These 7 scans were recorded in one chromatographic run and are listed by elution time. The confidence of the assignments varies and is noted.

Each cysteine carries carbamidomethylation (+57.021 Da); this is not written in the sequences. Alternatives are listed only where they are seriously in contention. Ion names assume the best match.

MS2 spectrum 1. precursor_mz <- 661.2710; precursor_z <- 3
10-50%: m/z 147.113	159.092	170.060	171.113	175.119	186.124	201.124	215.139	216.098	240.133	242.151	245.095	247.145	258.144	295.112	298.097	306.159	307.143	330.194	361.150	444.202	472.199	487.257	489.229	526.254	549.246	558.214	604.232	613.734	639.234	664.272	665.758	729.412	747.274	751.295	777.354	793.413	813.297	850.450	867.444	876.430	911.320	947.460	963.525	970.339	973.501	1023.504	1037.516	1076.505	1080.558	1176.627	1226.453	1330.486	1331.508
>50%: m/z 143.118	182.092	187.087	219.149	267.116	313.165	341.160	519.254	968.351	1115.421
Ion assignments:
968.351	y7
341.160	b2-NH3
1115.421	y8
159.092	immonium W
307.143	y2
444.202	y3
147.113	y1
604.232	y4
751.295	y5
613.734	y9-NH3^2
665.758	y10^2
330.194	a2
472.199	b3-NH3
558.214	y8^2
489.229	b3
1226.453	y9-NH3
Putative peptide: K[Carbamyl]WMYSQFGCFCHCK (prob. 65%); [Carbamyl]-KWMYSQFGCFCHCK (prob. 20%)

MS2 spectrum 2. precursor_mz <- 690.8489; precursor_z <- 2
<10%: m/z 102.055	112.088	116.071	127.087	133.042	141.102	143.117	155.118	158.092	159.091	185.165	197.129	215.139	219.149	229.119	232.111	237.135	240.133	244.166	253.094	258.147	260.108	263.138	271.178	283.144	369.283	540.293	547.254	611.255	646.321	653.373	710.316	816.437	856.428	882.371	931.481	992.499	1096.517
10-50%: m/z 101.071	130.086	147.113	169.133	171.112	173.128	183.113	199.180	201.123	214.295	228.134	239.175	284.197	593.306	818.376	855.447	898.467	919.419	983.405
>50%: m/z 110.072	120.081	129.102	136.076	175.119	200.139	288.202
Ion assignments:
129.102	y1-H2O
284.197	b3
171.112	b2
919.419	y9-CH4SO
147.113	y1
818.376	y8-CH4SO
983.405	y9
130.086	y1-NH3
102.055	immonium E
882.371	y8
143.117	a2
710.316	y6
646.321	y6-CH4SO
1096.517	y10
611.255	y5
547.254	y5-CH4SO
Putative peptide: LGLLTGDVGEM[Oxidation]MK selected as M+1 (prob. 45%); LGLLTGDVGEMM[Oxidation]K selected as M+1 (prob. 40%)

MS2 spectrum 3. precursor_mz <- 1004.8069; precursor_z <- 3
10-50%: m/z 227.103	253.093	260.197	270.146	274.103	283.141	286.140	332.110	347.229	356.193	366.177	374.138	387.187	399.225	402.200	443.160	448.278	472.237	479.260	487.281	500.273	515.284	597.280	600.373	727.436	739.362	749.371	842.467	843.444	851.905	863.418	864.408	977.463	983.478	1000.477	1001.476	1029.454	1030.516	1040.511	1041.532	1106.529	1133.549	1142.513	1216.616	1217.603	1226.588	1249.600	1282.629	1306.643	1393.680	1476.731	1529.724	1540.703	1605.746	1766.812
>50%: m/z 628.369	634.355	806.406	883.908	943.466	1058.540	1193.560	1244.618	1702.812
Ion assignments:
1193.560	y10
1244.618	b11
943.466	y8
1058.540	b10
806.406	y7
883.908	y15^2
628.369	b6
634.355	y5
1702.812	y15-CH4SO
727.436	b7
227.103	internal PE
851.905	y15-CH4SO^2
1393.680	y12
1766.812	y15
374.138	internal PEM[Oxidation]
1106.529	y9
842.467	b8
402.200	b4
387.187	internal TGDL
347.229	y3
515.284	b5
1306.643	y11
274.103	internal TGD
600.373	a6
448.278	y4
472.237	y8^2
270.146	b3-NH3
286.140	internal GDL
260.197	y2
597.280	y10^2
1216.616	a11
1540.703	y13
399.225	internal GDLI
332.110	internal DSE
Putative peptide: KTGDLIVDSEWPEM[Oxidation]SLSYHGDWTSLK selected as M+2 (prob. 98%)
Residues whose order the peaks leave open: K1-D4, S9-E10, P12-E13, G20-D21, L25-K26

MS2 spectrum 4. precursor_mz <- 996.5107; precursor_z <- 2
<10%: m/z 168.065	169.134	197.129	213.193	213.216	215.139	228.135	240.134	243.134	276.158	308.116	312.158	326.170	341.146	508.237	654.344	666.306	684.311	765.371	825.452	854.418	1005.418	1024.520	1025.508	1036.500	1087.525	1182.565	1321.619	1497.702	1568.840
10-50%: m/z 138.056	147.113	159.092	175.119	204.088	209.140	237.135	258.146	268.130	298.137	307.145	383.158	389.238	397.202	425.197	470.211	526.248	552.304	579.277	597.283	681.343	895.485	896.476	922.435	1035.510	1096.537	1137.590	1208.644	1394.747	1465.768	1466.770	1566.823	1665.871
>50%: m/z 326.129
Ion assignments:
326.129	b3
1566.823	y14
425.197	b4
1208.644	y10
397.202	a4
1394.747	y12
552.304	y4
597.283	b6
237.135	internal HV
209.140	internal HV-CO
147.113	y1
526.248	b5
1466.770	y13 13C
1665.871	y15
258.146	y2-H2O
579.277	b6-H2O
1096.537	b11
1465.768	y13
681.343	y5
1137.590	y9
895.485	y7
298.137	a3
389.238	y3
243.134	internal LE
765.371	b8-H2O
1024.520	y8
215.139	internal TL
854.418	b9
308.116	b3-H2O
666.306	b7-H2O
197.129	internal TL-H2O
508.237	b5-H2O
276.158	y2
684.311	b7
Putative peptide: MGHVTASVALETLEYLEK selected as M+1 (prob. 99%)
Residues whose order the peaks leave open: M1-H3, T12-L13

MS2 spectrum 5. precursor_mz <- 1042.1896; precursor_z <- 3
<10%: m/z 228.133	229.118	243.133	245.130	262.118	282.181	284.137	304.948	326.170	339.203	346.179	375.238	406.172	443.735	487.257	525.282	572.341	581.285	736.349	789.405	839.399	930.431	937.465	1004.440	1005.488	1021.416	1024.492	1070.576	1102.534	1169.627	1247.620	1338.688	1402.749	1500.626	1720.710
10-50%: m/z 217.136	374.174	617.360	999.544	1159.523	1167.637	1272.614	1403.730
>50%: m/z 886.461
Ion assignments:
886.461	y8
1167.637	y11
374.174	b3
999.544	y9
217.136	a2
617.360	y5
1338.688	y13
789.405	y7
245.130	b2
487.257	b4
1070.576	y10
228.133	internal IN
443.735	y8^2
282.181	internal PAL
1005.488	b9
262.118	internal NF
937.465	y17-NH3^2
243.133	internal LE
930.431	b8-H2O
406.172	internal NYQ
375.238	y3
339.203	internal ALPG
346.179	a3
Putative peptide: MLELMTTQGINFNYQGNPALPGDEILSR selected as M+2 (prob. 85%)
Residues whose order the peaks leave open: M1-L2, M5-G9, I10-Q15, G16-N17, G22-D23, E24-I25, L26-R28

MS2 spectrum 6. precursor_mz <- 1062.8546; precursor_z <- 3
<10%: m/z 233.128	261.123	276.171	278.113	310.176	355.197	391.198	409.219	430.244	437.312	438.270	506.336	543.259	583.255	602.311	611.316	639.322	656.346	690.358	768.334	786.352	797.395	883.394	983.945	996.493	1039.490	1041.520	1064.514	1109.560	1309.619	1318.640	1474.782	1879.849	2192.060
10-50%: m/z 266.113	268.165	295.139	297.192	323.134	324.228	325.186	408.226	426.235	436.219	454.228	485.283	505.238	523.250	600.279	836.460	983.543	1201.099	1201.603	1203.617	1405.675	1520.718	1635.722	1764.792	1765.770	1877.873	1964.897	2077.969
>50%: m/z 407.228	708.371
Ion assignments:
708.371	y6
407.228	y3
323.134	b4-H2O
1203.617	y10
324.228	internal PLL
1964.897	y17
1201.603	y21^2 13C
266.113	b3-H2O
836.460	y7
983.543	y8
1764.792	y15
1635.722	y14
523.250	b6-H2O
1405.675	y12
436.219	b5-H2O
325.186	internal NPL
2077.969	y18
1201.099	y21^2
1520.718	y13
600.279	internal PGLSMN
1877.873	y16
454.228	b5
268.165	internal PGL
426.235	a5
430.244	internal FKPG
786.352	b8
437.312	internal PLLL
233.128	internal PY-CO
310.176	y2
602.311	y10^2
1318.640	y11
438.270	internal NPLL
1039.490	y18^2
996.493	b10
611.316	y5
261.123	internal PY
1109.560	b11
768.334	b8-H2O
355.197	internal PGLS
276.171	internal FK
883.394	b9
Putative peptide: EGPGLSMNPLLLSLEDDSDGYFKPGFPYK (prob. 75%)

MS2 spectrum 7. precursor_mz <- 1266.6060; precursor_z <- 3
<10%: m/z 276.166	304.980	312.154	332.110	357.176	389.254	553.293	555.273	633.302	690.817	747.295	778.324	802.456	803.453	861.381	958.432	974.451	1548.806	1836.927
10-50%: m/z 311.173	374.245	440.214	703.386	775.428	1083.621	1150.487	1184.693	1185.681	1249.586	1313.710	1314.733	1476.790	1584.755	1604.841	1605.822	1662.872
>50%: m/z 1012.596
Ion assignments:
1012.596	y8
1476.790	y12
1184.693	y10
1083.621	y9
1313.710	y11
1249.586	b12
703.386	y5
1150.487	b11
1604.841	y14
803.453	y6 13C
802.456	y6
276.166	y2
389.254	y3
555.273	b6
Putative peptide: APSAEVEMTAYVMMSM[Oxidation]LTSSGGAYETAPIVQWLTR selected as M+3 (prob. 40%); APSAEVEMTAYVMM[Oxidation]SMLTSSGGAYETAPIVQWLTR selected as M+3 (prob. 30%); APSAEVEMTAYVM[Oxidation]MSMLTSSGGAYETAPIVQWLTR selected as M+3 (prob. 15%)

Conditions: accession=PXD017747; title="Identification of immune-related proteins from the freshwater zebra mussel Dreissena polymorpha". Sample: Dreissena polymorpha. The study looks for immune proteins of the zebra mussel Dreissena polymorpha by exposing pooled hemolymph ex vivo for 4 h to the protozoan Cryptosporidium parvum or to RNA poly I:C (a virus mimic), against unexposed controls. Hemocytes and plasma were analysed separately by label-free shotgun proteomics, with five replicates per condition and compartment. The protein sample was treated with trypsin for digestion. Analysis was carried out on Q Exactive HF.